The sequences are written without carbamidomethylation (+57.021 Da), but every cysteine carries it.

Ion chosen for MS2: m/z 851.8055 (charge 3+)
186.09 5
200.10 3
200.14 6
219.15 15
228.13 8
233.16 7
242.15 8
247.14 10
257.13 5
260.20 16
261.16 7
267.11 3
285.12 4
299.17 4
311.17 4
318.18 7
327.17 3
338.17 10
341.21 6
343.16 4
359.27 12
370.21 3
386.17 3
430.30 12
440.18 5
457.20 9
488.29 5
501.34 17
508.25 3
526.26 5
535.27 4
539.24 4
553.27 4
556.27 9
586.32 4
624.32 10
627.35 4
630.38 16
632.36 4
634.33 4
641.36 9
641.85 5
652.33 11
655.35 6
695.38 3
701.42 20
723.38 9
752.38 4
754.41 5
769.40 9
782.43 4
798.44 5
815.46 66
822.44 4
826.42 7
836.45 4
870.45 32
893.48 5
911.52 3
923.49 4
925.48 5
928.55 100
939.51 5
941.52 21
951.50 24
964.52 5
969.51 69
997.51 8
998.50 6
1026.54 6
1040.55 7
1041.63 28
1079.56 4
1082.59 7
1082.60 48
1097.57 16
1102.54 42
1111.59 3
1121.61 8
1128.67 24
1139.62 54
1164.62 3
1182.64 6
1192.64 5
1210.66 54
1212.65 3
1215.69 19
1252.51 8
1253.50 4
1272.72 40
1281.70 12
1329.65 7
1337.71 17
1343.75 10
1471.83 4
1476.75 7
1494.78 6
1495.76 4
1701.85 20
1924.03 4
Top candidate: FVALSHNTVIGAAGSSILNAEAAVLK (confidence 99%)
Modified residues: none
Elemental formula: C114H189N31O35
Monoisotopic mass: 2552.3962 Da
Precursor error: -0.6 ppm
Backbone bonds with an ion: 21 of 25
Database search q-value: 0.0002
Order not fixed by the main ion series: F1-V2, L4-H6, L25-K26
Labelled peaks: NA internal (186.09), GAA internal (200.10), LN-CO internal (200.14), a2 (219.15), LN internal (228.13), IGA internal (242.15), b2 (247.14), GAAG internal (257.13), y2 (260.20), LNA internal (299.17), b3 (318.18), y3 (359.27), NAEA internal (386.17), y4 (430.30), y5 (501.34), y6 (630.38), b13²⁺ (641.36), b6 (655.35), y7 (701.42), b7-NH3 (752.38), b7 (769.40), y8-NH3 (798.44), y8 (815.46), b8 (870.45), y9-NH3 (911.52), y9 (928.55), y20-NH3²⁺ (941.52), b9-H2O (951.50), b9 (969.51), y10 (1041.63), b10 (1082.60), b11-H2O (1121.61), y11 (1128.67), b11 (1139.62), b12-H2O (1192.64), b12 (1210.66), y12 (1215.69), y13 (1272.72), b13 (1281.70), y14 (1343.75), y16 (1471.83), b16-H2O (1494.78), b16-NH3 (1495.76), b20 (1924.03)

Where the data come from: The sample under study is from Verticillium dahliae JR2. Sample conditions: strain: JR2; material: mycelium; medium: simulated xylem medium; time: 2 days; extract: GFP pull-down eluate. The proteins had been digested by trypsin. The instrument was Q Exactive HF. Where isotope peaks gave a fragment's charge, it was converted to its singly charged m/z.